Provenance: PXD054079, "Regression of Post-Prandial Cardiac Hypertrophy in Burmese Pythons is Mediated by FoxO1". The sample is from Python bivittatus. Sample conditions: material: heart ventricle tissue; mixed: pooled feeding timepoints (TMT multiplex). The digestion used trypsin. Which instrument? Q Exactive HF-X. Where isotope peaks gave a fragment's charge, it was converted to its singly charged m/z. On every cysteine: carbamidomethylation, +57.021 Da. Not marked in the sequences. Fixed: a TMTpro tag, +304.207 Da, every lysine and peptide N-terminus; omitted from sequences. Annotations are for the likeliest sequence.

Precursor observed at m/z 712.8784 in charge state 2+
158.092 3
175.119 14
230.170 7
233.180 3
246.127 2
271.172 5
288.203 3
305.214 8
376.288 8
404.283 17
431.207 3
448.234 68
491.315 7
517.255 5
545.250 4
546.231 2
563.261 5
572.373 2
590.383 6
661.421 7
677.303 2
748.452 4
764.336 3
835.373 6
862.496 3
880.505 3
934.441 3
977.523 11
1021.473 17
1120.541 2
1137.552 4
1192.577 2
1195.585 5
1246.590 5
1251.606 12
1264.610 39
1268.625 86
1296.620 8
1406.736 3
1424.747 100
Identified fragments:
- 175.119: y1 +R
- 288.203: y2 +I
- 448.234: y3 +C
- 563.261: y4 +N(deam)
- 677.303: y6 +GG
- 764.336: y7 +S
- 835.373: y8 +A
- 934.441: y9 +V
- 1021.473: y10 +S
- 404.283: b1 +V
- 491.315: b2 +S
- 590.383: b3 +V
- 661.421: b4 +A
- 748.452: b5 +S
- 862.496: b7 +GG
- 977.523: b8 +N(deam)
- 1137.552: b9 +C
- 158.092: y1-NH3
- 431.207: y3-NH3
- 545.250: y4-H2O
- 546.231: y4-NH3
- 572.373: b3-H2O
- 376.288: a1
- 1424.747: precursor
- 305.214: tag ion
ID: VSVASGGN(deam)CIR (prob. 99%)
PTMs: deamidation on N8
Calculated mass: 1423.7414 Da
Cleavages seen: 9 of 10
Taxon: Python bivittatus
Precursor neutral mass: 1423.742 Da